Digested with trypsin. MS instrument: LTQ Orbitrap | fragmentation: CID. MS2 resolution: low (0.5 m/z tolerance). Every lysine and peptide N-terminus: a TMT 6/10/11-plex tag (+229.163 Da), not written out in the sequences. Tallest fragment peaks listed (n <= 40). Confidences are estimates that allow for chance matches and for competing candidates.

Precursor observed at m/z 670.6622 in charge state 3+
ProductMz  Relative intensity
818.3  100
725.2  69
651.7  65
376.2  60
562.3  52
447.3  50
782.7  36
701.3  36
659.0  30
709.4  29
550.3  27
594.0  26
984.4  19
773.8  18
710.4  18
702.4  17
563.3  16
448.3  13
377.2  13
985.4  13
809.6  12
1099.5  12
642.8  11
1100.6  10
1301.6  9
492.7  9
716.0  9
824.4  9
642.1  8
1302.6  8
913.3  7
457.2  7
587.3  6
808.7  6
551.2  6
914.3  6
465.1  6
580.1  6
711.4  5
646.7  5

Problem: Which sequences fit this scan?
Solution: VEENPDADSDFDAK
Confidence in the match: 99%

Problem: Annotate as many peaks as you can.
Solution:
376.2	y1+
377.2	y1+ M+1
447.3	y2+
448.3	y2+ M+1
457.2	b6++
492.7	b7++
550.3	b8++
562.3	y3+
563.3	y3+ M+1
587.3	b3+
594.0	b9++
651.7	b10++
701.3	b4+
702.4	b4+ M+1
709.4	y4+
716.0	b11-H2O++
725.2	b11++
773.8	b12-H2O++ or b12-NH3++
782.7	b12++
808.7	b13-H2O++
818.3	b13++
824.4	y5+
913.3	b6+
984.4	b7+
985.4	b7+ M+1
1099.5	b8+
1100.6	b8+ M+1
1301.6	b10+
1302.6	b10+ M+1

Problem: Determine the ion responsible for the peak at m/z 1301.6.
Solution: m/z 1301.6: b10+, the first 10 residues (VEENPDADSD), charge 1+.